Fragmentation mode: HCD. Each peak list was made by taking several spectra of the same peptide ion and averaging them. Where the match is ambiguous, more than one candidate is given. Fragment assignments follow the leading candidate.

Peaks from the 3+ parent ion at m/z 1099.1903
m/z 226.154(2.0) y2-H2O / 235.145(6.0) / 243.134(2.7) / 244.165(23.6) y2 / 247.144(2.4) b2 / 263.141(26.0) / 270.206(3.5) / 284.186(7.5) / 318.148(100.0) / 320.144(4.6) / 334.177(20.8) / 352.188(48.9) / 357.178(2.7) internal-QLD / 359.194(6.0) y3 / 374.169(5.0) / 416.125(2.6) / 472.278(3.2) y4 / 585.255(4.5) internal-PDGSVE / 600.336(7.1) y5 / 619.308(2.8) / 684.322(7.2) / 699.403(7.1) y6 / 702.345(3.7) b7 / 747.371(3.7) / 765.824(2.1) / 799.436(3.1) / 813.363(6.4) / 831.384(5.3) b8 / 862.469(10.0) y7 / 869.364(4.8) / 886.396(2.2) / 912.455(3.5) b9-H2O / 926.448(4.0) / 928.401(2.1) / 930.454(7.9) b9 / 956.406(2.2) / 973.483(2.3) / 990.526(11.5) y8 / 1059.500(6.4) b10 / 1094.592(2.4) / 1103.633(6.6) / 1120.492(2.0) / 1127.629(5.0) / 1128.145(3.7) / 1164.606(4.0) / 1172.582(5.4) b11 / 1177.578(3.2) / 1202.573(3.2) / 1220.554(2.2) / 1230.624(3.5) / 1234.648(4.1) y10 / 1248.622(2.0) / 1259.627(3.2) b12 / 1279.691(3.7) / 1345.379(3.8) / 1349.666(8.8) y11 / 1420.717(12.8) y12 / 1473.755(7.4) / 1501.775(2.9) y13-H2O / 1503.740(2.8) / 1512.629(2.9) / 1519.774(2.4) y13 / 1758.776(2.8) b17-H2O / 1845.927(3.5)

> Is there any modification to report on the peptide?
The answer is no.

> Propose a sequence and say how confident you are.
VFPDGSVEVELSDEGDTVADMLQYVQLDPK (prob. 0.99)